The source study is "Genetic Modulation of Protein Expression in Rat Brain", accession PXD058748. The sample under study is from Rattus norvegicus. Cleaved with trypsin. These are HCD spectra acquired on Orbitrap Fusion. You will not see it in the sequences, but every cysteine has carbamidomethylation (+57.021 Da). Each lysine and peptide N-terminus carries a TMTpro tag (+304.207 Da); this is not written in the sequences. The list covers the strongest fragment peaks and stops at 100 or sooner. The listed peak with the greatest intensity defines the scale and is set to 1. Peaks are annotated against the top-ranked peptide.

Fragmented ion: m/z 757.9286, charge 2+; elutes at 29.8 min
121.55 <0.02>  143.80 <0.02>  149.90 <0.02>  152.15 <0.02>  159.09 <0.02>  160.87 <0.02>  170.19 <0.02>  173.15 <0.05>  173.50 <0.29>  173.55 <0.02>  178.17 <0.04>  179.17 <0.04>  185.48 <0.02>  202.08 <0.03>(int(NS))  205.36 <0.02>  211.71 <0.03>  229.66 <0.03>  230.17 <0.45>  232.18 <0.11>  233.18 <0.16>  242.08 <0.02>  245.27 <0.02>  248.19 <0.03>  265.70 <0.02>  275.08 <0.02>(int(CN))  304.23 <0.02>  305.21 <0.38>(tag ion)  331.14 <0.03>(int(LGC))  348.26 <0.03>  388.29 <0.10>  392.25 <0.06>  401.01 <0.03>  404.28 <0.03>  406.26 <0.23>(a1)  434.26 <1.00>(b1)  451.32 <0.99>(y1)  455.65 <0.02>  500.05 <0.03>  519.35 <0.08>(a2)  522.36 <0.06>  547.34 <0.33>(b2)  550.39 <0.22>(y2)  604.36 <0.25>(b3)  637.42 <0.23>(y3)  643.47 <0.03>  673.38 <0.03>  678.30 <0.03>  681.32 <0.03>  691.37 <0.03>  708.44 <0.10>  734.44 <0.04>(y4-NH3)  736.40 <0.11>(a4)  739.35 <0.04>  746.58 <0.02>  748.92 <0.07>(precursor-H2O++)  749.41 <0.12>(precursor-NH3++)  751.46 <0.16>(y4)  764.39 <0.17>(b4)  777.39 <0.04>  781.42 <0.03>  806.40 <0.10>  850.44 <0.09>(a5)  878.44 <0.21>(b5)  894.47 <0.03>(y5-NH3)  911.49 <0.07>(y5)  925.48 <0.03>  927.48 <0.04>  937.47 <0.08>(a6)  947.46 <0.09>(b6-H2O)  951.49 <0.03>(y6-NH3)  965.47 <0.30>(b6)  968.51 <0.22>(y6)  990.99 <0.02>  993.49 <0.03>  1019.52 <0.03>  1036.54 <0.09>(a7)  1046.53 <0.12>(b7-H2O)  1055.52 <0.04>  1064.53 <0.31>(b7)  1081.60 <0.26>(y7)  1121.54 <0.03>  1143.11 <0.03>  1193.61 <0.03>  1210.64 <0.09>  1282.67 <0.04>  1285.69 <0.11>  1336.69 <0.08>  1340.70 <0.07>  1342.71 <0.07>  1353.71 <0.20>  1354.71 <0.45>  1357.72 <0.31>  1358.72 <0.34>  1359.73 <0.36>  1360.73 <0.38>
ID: ELGCNSVK
Probability: 0.99
Chemical formula: C52[13C]14H113N13[15N]4O20S; Backbone bonds with an ion: 7 of 7; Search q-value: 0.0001; Observed mass: 1513.843 Da; Residues whose order the peaks leave open: none